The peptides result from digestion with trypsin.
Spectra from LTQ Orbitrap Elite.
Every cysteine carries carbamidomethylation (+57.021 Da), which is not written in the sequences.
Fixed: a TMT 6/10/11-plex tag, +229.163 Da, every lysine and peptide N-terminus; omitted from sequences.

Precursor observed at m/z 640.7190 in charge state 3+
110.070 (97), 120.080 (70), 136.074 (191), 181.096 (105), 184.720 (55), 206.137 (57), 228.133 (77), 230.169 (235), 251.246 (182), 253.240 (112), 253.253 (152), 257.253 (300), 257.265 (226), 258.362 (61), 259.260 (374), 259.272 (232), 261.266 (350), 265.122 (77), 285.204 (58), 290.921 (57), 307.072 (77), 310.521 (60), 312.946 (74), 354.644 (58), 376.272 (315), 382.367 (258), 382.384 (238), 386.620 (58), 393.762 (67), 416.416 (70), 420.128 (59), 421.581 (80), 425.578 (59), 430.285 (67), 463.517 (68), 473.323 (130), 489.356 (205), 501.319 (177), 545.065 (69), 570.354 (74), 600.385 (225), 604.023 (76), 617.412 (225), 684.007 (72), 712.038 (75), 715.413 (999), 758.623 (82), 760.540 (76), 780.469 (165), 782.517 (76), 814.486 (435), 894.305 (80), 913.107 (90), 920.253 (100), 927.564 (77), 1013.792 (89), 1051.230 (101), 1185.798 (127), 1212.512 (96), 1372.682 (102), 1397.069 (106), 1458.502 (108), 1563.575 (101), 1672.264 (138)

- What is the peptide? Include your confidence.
  LSAVDVLNVYQIK
ID confidence: 0.99

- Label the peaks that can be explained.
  {"376.272": "y1", "489.356": "y2", "617.412": "y3", "780.469": "y4", "430.285": "b2", "501.319": "b3", "600.385": "b4", "715.413": "b5", "814.486": "b6", "927.564": "b7", "473.323": "a3", "136.074": "Y immonium", "230.169": "tag ion"}